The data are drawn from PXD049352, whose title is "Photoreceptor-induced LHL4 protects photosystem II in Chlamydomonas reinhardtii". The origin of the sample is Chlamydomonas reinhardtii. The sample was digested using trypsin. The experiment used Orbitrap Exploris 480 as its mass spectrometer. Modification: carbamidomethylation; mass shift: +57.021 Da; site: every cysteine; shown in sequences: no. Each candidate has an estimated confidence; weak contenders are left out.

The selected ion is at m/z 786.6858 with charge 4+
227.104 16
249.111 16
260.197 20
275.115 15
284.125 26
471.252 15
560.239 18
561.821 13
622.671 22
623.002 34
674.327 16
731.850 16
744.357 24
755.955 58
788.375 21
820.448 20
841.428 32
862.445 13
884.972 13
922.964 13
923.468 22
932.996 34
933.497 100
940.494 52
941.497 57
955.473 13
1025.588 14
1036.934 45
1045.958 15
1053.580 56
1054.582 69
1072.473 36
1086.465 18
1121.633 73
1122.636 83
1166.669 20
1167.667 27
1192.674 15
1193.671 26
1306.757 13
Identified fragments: none
Hits: not identified
Neutral mass: 3142.714 Da